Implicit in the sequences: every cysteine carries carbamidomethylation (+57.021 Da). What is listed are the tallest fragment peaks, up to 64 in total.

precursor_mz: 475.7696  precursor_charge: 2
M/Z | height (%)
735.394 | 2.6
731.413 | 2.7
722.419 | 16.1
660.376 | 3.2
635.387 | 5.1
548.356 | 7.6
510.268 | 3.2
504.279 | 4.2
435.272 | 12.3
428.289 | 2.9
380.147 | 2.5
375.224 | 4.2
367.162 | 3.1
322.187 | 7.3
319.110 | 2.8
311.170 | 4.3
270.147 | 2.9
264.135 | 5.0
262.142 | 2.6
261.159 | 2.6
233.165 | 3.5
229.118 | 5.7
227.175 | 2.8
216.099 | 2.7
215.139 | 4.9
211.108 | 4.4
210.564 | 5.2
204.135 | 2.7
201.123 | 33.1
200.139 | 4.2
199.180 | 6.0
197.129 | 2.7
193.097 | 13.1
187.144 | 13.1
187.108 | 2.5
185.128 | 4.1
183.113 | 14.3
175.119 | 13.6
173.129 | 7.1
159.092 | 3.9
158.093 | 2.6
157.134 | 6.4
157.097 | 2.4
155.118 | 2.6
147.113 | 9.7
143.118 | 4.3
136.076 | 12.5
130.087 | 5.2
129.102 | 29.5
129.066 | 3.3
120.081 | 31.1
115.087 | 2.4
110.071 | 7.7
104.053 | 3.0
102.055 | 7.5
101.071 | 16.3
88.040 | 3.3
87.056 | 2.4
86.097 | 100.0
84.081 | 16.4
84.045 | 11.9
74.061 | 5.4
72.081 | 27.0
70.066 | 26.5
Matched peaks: 175.119 y1 | 322.187 y2 | 435.272 y3 | 548.356 y4 | 635.387 y5 | 722.419 y6 | 229.118 b2 | 158.093 y1-NH3 | 211.108 b2-H2O | 102.055 a1 | 201.123 a2 | 187.108 int(VS) | 199.180 int(LL-CO) | 227.175 int(LL) | 233.165 int(LF-CO) | 261.159 int(LF) | 72.081 immonium V | 84.045 immonium E-H2O | 86.097 immonium L/I | 120.081 immonium F
Best match: EVSSLLFR
Reliability: 99%
Other possibilities: none in contention
Calculated monoisotopic mass: 949.5233 Da; Share of listed intensity explained: 52%; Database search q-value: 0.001; Source protein: Uncharacterized protein (TGGT1_313700, S7UTL0); Residues: 486-493; Taxon: Toxoplasma gondii; Neutral mass: 949.525 Da

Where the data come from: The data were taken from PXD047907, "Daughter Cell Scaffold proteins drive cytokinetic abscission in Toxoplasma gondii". The specimen is from Toxoplasma gondii GT1. Recorded for this sample: material: tachyzoites. Digestion protease: trypsin. Mass spectrometer used: Q Exactive.